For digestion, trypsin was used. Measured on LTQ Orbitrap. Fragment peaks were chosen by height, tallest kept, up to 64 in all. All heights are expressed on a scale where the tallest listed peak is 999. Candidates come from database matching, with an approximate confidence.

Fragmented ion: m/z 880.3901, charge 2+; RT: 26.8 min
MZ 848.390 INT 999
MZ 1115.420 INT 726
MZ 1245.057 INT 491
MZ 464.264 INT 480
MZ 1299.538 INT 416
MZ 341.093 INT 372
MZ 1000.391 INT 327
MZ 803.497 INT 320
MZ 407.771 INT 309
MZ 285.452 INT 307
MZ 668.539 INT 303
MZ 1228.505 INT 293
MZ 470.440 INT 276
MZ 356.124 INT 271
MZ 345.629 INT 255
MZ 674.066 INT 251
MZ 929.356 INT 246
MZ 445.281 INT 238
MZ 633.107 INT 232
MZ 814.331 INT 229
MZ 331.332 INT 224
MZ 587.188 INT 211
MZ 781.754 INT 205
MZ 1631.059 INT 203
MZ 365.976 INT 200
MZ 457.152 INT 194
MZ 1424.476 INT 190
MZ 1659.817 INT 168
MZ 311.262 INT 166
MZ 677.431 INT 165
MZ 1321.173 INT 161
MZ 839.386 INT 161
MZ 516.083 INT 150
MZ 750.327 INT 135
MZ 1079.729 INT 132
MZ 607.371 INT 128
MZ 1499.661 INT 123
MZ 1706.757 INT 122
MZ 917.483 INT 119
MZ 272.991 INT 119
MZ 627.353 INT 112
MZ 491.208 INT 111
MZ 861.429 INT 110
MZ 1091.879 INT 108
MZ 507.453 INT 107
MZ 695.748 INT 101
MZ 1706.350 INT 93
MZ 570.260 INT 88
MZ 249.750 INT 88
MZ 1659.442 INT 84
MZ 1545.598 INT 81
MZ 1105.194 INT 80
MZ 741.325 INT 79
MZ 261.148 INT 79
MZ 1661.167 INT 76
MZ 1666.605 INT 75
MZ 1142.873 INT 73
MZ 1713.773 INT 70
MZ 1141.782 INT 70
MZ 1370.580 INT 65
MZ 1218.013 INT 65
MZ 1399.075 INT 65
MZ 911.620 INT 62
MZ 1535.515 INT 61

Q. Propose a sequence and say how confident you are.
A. IM(+15.99)TVAIDADEDEHQ(+0.98)R
Probability: 95%

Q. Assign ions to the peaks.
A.
848.39  precursor-CH4SO^2+
1115.42  y9
1299.54  y11
1000.39  y8
1228.51  y10
929.36  y7
814.33  y6
750.33  y13^2+
1499.66  y13
627.35  b6-H2O
570.26  y4
741.33  y13-H2O^2+

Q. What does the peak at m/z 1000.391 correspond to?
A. The signal at m/z 1000.391 corresponds to y8, namely the last 8 residues (ADEDEHQR), charge 1+.

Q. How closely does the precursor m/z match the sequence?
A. The theoretical value, m/z 880.3938, yields a relative error of -4.2 ppm.

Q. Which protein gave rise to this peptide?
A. Protein disulfide-isomerase (PDI, Q9GPH2), residues 284 to 298.